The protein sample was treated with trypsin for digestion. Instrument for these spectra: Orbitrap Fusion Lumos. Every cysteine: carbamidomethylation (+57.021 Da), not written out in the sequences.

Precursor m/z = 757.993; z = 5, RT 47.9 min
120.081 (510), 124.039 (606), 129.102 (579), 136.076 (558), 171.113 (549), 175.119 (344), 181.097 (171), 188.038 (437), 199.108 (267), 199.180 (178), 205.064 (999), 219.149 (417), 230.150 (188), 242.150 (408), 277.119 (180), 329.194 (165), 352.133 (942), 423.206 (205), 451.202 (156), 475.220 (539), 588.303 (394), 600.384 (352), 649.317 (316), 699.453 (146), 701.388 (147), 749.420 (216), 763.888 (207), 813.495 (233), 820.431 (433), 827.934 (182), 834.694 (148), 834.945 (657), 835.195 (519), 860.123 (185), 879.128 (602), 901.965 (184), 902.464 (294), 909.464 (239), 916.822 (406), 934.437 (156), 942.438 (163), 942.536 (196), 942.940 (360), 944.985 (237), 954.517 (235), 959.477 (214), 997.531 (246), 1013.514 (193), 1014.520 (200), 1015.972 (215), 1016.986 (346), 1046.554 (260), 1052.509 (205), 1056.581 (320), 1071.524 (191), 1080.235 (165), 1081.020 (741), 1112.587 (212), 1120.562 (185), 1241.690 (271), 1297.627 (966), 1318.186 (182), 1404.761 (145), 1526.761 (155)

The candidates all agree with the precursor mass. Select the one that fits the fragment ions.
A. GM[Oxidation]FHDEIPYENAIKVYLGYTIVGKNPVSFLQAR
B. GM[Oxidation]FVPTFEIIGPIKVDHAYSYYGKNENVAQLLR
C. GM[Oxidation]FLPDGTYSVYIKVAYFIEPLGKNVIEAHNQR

The answer is GM[Oxidation]FVPTFEIIGPIKVDHAYSYYGKNENVAQLLR, option B.

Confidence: very high, 99%
Interpreted peaks:
- 120.081: immonium F
- 136.076: immonium Y
- 171.113: internal IG
- 175.119: y1+
- 181.097: internal PT-H2O
- 199.108: internal PT
- 205.064: b2+
- 242.150: internal QL
- 277.119: internal FE
- 352.133: b3+
- 423.206: a4+
- 451.202: b4+
- 475.220: internal PTFE
- 588.303: internal PTFEI
- 600.384: y5+
- 699.453: y6+
- 701.388: internal PTFEII
- 813.495: y7+
- 827.934: y14++
- 860.123: y22+++
- 879.128: y23+++
- 909.464: y15++
- 916.822: y24+++
- 942.536: y8+
- 944.985: y16++
- 954.517: y25+++
- 997.531: y26+++
- 1013.514: y17++
- 1046.554: y27+++
- 1056.581: y9+
- 1080.235: y28+++
- 1112.587: y29+++
- 1120.562: y19++
- 1241.690: y11+
- 1318.186: y23++
- 1404.761: y12+